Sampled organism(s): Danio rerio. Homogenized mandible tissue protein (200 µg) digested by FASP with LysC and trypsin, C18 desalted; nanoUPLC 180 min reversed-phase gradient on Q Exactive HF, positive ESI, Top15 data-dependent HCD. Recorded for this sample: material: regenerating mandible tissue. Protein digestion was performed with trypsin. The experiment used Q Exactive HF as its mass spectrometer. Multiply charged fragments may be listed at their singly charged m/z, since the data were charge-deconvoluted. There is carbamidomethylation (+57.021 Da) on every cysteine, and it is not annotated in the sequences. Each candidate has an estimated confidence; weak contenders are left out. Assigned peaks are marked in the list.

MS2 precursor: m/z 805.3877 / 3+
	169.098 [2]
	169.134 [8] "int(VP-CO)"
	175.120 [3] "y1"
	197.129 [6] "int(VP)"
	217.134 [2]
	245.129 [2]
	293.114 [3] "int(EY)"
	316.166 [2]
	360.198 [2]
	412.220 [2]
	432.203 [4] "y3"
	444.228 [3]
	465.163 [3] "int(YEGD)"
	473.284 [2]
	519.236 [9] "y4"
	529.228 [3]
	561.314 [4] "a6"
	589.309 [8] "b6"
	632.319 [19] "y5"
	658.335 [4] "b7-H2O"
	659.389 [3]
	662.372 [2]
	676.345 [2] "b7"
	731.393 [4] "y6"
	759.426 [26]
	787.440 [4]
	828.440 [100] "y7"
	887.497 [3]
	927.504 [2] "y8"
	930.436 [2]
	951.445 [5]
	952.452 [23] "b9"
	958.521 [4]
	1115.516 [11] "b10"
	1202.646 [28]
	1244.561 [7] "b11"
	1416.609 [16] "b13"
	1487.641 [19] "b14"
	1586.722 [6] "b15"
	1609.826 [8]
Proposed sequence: [Gln->pyro-Glu]-QHLGGISFEYEGDAVPVLSPCR 0.99
PTMs: cyclisation to pyroglutamate on the N-terminus
Chemical formula: C107H160N28O34S
Monoisotopic mass: 2413.1372 Da
Precursor error: +1.7 ppm
Intensity explained: 71%
Species: Danio rerio
Measured neutral mass: 2413.141 Da
Residues the ladder does not order: Q1-I6, F8-E9, G12-D13, P20-C21